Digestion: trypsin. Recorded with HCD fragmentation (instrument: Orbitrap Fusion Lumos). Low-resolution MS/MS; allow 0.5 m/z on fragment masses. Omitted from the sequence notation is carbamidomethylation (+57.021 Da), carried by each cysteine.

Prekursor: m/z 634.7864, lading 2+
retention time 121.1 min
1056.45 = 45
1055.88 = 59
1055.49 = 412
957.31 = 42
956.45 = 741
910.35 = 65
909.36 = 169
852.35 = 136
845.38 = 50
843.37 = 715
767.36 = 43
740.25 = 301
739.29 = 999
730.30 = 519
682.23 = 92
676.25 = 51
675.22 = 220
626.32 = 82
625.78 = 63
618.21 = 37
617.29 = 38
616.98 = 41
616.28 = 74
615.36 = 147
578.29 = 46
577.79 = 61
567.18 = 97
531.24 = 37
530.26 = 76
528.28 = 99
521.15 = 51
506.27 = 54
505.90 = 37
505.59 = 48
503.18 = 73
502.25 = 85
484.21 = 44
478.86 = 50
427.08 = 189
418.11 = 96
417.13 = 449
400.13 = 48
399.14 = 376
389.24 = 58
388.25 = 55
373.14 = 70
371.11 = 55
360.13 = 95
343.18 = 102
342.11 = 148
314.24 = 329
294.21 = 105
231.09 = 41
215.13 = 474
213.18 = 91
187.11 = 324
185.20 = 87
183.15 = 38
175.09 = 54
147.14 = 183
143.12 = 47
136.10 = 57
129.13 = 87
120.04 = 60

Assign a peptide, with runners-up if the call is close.
(-17.03)-QFTGLGDCIM(+15.99)K
Chance of being right: 99%

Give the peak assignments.
120.04 immonium F, 129.13 y1-H2O+, 147.14 y1+, 231.09 a2+, 294.21 y2+, 342.11 b3-H2O+, 360.13 b3+, 399.14 b4-H2O+, 417.13 b4+, 418.11 b4+ iso1, 427.08 y7++, 502.25 a5+, 530.26 b5+, 567.18 y4+, 625.78 parent-H2O++, 682.23 y5+, 739.29 y6+, 740.25 y6+ iso1, 845.38 b8-NH3+, 852.35 y7+, 909.36 y8+, 910.35 y8+ iso1